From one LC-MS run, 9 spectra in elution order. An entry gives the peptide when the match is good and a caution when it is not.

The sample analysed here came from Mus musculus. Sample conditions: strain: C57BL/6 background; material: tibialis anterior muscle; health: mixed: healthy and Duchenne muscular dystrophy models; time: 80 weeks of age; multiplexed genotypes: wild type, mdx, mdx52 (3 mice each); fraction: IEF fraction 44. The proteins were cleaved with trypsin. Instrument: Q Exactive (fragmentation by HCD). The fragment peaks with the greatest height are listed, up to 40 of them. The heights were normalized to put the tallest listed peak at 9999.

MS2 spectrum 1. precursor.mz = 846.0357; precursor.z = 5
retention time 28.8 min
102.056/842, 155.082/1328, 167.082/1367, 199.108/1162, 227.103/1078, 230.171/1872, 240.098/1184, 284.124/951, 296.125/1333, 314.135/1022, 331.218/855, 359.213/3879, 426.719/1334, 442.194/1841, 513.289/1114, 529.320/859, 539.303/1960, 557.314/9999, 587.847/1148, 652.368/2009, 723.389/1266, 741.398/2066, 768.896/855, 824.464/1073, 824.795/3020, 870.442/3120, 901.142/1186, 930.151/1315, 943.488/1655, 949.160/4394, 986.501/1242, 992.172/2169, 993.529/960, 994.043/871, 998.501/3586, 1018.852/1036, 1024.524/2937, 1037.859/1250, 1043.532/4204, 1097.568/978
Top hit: [+229.1629]-EPTPSEQVGPEGSGSAAGESRPILTEEERQEQTK[+229.1629]R selected as M+1
Certainty: highly likely
Elemental formula: C170[13C]8H292N50[15N]2O66
Theoretical neutral mass: 4224.1300 Da
Matched intensity: 78%
Source protein: UBX domain-containing protein 1 (Ubxn1, Q922Y1)
Residues: 63-97
Peak identities:
- 102.056: imm(E)
- 155.082: int. GP
- 199.108: int. PT
- 227.103: int. PE
- 230.171: tag ion
- 284.124: int. GPE
- 296.125: int. PSE-H2O
- 314.135: int. PSE
- 331.218: a1+
- 359.213: b1+
- 442.194: int. PSEQ
- 529.320: a3+
- 539.303: b3-H2O+
- 557.314: b3+
- 587.847: y7++
- 652.368: y8++
- 723.389: b5-H2O+
- 741.398: b5+
- 870.442: b6+
- 901.142: y22+++
- 930.151: y23+++
- 949.160: y24+++
- 992.172: y25+++
- 998.501: b7+
- 1024.524: y26+++
- 1043.532: y27+++
- 1097.568: b8+

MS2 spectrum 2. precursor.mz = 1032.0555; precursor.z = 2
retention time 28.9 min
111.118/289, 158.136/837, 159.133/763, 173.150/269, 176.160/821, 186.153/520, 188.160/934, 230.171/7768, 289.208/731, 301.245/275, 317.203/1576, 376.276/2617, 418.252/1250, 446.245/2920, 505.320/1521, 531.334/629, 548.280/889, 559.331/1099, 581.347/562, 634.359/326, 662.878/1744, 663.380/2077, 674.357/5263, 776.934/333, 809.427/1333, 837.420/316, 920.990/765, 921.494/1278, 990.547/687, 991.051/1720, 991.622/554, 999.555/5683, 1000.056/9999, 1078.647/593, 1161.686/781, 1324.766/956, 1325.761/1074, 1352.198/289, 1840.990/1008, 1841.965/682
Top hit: [+229.1629]-SELDYM[+15.9949]SK[+229.1629]EEK[+229.1629] selected as M+1
Certainty: almost certain
Elemental formula: C81[13C]12H151N16[15N]3O30S
Theoretical neutral mass: 2061.0909 Da
Matched intensity: 71%
Source protein: Titin (Ttn, A2ASS6)
Residues: 34009-34019
Peak identities:
- 230.171: tag ion
- 289.208: a1+
- 317.203: b1+
- 376.276: y1+
- 418.252: a2+
- 446.245: b2+
- 505.320: y2+
- 531.334: a3+
- 559.331: b3+
- 634.359: y3+
- 674.357: b4+
- 809.427: a5+
- 837.420: b5+
- 991.622: y4+
- 999.555: precursor-CH4SO++
- 1000.056: precursor-CH4SO++ isotope
- 1078.647: y5+
- 1161.686: y6-CH4SO+

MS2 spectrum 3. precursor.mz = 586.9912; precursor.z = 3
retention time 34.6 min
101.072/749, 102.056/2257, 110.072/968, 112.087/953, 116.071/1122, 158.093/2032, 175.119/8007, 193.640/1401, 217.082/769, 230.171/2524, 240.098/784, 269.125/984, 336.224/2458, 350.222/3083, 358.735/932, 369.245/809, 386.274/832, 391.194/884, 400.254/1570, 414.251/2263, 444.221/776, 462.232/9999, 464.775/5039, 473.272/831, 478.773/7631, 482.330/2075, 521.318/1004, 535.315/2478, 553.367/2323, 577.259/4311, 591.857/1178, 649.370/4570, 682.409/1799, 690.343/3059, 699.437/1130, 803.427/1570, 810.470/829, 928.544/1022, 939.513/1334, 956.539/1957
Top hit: no peptide assigned

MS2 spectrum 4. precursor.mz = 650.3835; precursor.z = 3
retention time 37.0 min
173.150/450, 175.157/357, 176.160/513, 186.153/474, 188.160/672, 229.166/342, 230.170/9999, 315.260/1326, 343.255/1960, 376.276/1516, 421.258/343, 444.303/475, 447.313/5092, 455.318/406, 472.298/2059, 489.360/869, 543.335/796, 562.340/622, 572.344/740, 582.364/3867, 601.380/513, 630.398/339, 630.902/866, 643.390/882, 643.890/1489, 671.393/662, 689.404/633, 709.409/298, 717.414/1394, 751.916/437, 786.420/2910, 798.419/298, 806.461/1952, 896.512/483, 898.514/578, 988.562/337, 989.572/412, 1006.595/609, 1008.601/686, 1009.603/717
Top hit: [+229.1629]-IEAQN[+0.9840]K[+229.1629]PFDAK[+229.1629]
Certainty: almost certain
Elemental formula: C80[13C]12H148N17[15N]3O25
Theoretical neutral mass: 1948.1238 Da
Matched intensity: 74%
Peak identities:
- 230.170: tag ion
- 315.260: a1+
- 343.255: b1+
- 376.276: y1+
- 444.303: a2+
- 447.313: y2+
- 455.318: int. K[+229.1629]P
- 472.298: b2+
- 543.335: b3+
- 562.340: y3+
- 572.344: b6++
- 582.364: y6++
- 671.393: b4+
- 709.409: y4+
- 717.414: int. N[+0.9840]K[+229.1629]PF
- 751.916: b9++
- 786.420: b5+
- 806.461: y5+

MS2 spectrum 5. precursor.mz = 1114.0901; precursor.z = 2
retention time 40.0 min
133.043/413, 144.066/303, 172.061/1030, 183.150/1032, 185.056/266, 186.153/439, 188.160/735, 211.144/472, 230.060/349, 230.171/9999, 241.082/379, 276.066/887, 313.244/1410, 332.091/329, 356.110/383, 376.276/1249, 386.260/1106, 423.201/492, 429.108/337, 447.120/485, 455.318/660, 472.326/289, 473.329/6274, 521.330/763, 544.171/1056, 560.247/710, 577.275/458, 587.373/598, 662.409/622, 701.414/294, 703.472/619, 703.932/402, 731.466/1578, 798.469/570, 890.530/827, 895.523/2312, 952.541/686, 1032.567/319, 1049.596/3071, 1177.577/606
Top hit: [+229.1629]-AC[+57.0215]DPIYK[+100.0160]PGPPNNPK[+229.1629] selected as M+1
Certainty: highly likely
Elemental formula: C94[13C]8H158N22[15N]2O29S
Theoretical neutral mass: 2225.1556 Da
Matched intensity: 62%
Peak identities:
- 133.043: imm(C(cam))
- 230.171: tag ion
- 376.276: y1+
- 423.201: int. PPNN
- 455.318: y2-H2O+
- 473.329: y2+
- 577.275: int. PGPPNN
- 587.373: y3+
- 701.414: y4+
- 798.469: y5+
- 895.523: y6+
- 952.541: y7+
- 1032.567: y8-NH3+
- 1049.596: y8+
- 1177.577: b7+

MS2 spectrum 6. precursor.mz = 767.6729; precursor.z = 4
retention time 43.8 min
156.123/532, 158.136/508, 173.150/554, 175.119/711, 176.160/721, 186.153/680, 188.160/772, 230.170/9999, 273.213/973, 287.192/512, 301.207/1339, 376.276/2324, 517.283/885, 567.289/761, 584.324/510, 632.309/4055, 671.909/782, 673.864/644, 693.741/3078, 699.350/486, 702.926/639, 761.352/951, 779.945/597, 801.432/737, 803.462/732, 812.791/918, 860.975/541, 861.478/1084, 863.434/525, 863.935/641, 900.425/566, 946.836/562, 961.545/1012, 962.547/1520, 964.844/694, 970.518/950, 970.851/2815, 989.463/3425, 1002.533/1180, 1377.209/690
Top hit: [+229.1629]-GTEDELDK[+229.1629]YSEALK[+229.1629]D[-18.0106]AQEK[+229.1629]
Certainty: more likely than not
Runners-up: [+229.1629]-GTEDELDK[+229.1629]YSEALK[+229.1629]DAQE[-18.0106]K[+229.1629] (less likely)
The doubt is over which residue is modified.
Peak identities (first sequence):
- 230.170: tag ion
- 287.192: b1+
- 376.276: y1+
- 517.283: b3+
- 632.309: b4+
- 671.909: y8++
- 673.864: b8++
- 693.741: y12+++
- 761.352: b5+
- 779.945: y10++
- 801.432: y5+
- 812.791: y15+++
- 861.478: y11++
- 863.434: b11++
- 863.935: b11++ isotope
- 989.463: b7+

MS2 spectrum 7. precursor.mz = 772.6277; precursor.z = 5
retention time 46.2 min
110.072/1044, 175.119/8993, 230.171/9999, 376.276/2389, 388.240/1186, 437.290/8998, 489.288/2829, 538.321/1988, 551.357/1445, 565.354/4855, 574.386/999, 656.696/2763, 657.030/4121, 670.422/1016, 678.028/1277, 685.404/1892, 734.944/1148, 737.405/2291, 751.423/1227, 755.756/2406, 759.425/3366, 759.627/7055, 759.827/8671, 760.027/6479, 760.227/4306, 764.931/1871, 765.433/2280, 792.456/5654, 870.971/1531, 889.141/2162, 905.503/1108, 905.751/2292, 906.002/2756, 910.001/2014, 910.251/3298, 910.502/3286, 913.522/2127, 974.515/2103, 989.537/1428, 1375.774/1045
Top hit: [+229.1629]-GTTPVSK[+229.1629]PLEDIEARPDM[+15.9949]QLESDLK[+229.1629]LDR selected as M+2
Certainty: more likely than not
Runners-up: [+229.1629]-GTTPVSK[+229.1629]PLEDIEARP[+15.9949]DMQLESDLK[+229.1629]LDR selected as M+2 (less likely)
The doubt is over which residue is modified.
Source protein: Supervillin (Svil, Q8K4L3)
Residues: 1198-1225
Peak identities (first sequence):
- 175.119: y1+
- 230.171: tag ion
- 388.240: b2+
- 437.290: y5++
- 489.288: b3+
- 538.321: y7++
- 565.354: b7++
- 670.422: b9++
- 678.028: y15+++
- 685.404: b5+
- 734.944: b10++
- 755.756: b17+++
- 759.425: precursor-CH4SO^5
- 759.627: precursor-CH4SO^5 isotope
- 759.827: precursor-CH4SO^5 2nd isotope
- 760.027: precursor-CH4SO^5 3rd isotope
- 792.456: b11++
- 913.522: b13++

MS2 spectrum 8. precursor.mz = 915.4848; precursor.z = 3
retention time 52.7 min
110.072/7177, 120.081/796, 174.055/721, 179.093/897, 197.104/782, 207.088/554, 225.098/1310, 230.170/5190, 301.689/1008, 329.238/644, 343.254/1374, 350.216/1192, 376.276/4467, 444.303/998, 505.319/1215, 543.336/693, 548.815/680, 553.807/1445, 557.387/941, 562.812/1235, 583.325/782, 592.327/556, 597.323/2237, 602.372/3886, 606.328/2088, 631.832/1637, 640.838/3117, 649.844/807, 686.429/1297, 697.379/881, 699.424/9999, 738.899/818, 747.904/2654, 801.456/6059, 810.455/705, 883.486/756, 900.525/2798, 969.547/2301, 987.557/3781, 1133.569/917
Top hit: [+229.1629]-LTLEDVSHSSLTVSW[+31.9898]EPPEK[+229.1629]
Certainty: highly likely
Elemental formula: C116[13C]8H196N26[15N]2O41
Theoretical neutral mass: 2743.4322 Da
Matched intensity: 89%
Source protein: Myosin-binding protein H (Mybph, P70402)
Residues: 83-102
Peak identities:
- 110.072: imm(H)
- 197.104: int. SH-CO
- 207.088: int. SH-H2O
- 225.098: int. SH
- 230.170: tag ion
- 301.689: y3++
- 343.254: b1+
- 350.216: y4++
- 376.276: y1+
- 444.303: b2+
- 505.319: y2+
- 553.807: b8-H2O++
- 557.387: b3+
- 562.812: b8++
- 597.323: b9-H2O++
- 602.372: y3+
- 606.328: b9++
- 640.838: b10-H2O++
- 649.844: b10++
- 686.429: b4+
- 697.379: b11-H2O++
- 699.424: y4+
- 747.904: b12-H2O++
- 801.456: b5+
- 810.455: y5-H2O+
- 900.525: b6+
- 969.547: b7-H2O+
- 987.557: b7+
- 1133.569: y7+

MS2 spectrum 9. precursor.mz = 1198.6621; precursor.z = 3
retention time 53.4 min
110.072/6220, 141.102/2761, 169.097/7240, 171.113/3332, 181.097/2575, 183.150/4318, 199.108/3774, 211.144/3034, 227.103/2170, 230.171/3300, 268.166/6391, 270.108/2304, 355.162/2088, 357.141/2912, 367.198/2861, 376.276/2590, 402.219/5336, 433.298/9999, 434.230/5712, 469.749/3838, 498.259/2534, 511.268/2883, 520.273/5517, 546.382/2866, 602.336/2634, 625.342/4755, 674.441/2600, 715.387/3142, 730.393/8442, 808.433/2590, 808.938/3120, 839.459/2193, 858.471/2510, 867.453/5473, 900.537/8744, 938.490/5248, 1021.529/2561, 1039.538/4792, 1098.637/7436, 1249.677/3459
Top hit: [+229.1629]-GDLSQHATPLPTPAVLPGDSPITPTPEQIGK[+229.1629] selected as M+1
Certainty: highly likely
Elemental formula: C155[13C]8H264N38[15N]2O50
Theoretical neutral mass: 3591.9554 Da
Matched intensity: 97%
Source protein: Target of Myb1 membrane trafficking protein (Tom1, O88746)
Residues: 189-219
Peak identities:
- 110.072: imm(H)
- 141.102: int. PA-CO
- 169.097: int. PA
- 171.113: int. AV
- 181.097: int. TP-H2O
- 183.150: int. PL-CO
- 199.108: int. TP
- 211.144: int. PL
- 227.103: int. PE
- 230.171: tag ion
- 268.166: int. PAV
- 270.108: int. PGD
- 355.162: int. PEQ
- 357.141: int. PGDS
- 367.198: int. PTPA
- 376.276: y1+
- 402.219: b2+
- 433.298: y2+
- 434.230: b6++
- 469.749: b7++
- 511.268: b8-H2O++
- 520.273: b8++
- 546.382: y3+
- 602.336: b4+
- 625.342: b10++
- 674.441: y4+
- 715.387: b12-H2O++
- 730.393: b5+
- 808.433: b14++
- 808.938: b14++ isotope
- 839.459: a6+
- 867.453: b6+
- 900.537: y6+
- 938.490: b7+
- 1021.529: b8-H2O+
- 1039.538: b8+
- 1098.637: y8+
- 1249.677: b10+